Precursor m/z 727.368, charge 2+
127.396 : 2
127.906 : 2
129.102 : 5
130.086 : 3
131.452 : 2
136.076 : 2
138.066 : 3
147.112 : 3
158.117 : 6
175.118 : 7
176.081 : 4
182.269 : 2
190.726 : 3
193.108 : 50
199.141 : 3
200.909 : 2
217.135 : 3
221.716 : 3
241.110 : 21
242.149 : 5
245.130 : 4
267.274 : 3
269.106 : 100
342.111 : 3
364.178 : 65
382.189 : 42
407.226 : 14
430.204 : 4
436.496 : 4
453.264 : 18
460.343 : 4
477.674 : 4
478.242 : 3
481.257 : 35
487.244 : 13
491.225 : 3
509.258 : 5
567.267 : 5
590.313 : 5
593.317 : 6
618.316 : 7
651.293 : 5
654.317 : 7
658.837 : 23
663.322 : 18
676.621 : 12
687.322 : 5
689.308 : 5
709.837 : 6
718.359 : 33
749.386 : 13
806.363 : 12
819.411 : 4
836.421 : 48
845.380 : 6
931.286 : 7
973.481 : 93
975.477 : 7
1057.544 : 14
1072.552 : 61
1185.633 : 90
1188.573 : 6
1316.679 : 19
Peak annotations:
129.102: y1-H2O
130.086: y1-NH3
136.076: imm. Y
147.112: y1
217.135: int(ML-CO)
241.110: a2
245.130: int(ML)
269.106: b2
364.178: b3-H2O
382.189: b3
407.226: y3
430.204: int(SGER)
453.264: a4
478.242: y8-H2O(2+)
481.257: b4
487.244: y8(2+)
593.317: y10(2+)
618.316: b5
654.317: b11(2+)
658.837: y11(2+)
718.359: precursor-H2O(2+)
749.386: y6
836.421: y7
973.481: y8
1072.552: y9
1185.633: y10
1316.679: y11
Ranking:
1) HMLVHSGERPYK [99%]
Formula: C64H100N20O17S
Backbone bonds with an ion: 8 of 11
From protein: Ras-responsive element-binding protein 1 (RREB1, Q92766)
Location: 115-126
Precursor neutral mass: 1452.721 Da
Residues the ladder does not order: G7-R9, P10-Y11

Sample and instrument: The analysed material came from Homo sapiens. Experimental condition: run type: fraction series; strain: HEK293; material: cells; dose: 1 mg peptide; fraction: 06. Enzymatic digestion was performed using trypsin. The fragmentation method was HCD.